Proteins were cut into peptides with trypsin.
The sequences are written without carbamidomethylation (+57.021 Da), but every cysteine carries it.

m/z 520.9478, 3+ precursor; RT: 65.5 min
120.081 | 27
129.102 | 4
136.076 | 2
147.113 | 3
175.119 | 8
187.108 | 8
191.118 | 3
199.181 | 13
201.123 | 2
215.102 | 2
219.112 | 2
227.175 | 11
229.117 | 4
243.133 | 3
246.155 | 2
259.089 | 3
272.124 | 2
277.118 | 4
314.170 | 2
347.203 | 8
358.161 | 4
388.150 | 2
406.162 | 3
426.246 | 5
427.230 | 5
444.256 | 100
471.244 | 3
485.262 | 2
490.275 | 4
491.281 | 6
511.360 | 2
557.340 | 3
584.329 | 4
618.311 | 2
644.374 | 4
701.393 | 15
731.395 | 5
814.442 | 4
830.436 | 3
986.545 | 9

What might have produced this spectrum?
ILVEEFEGSIPTAR
Posterior probability: 0.99
Other contenders: none found

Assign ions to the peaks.
444.256: y4 | 120.081: F immonium | 701.393: y7 | 199.181: a2 | 227.175: b2 | 347.203: y3 | 175.119: y1 | 731.395: b6 | 426.246: y4-H2O | 427.230: y4-NH3 | 584.329: b5 | 358.161: int. VEE | 229.117: int. VE | 277.118: int. EF | 644.374: y6 | 557.340: y5 | 471.244: int. LVEE | 406.162: int. EEF | 830.436: y8 | 246.155: y2 | 201.123: int. SI | 388.150: int. EEF-H2O

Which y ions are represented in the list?
y1, y2, y3, y4, y5, y6, y7 and y8.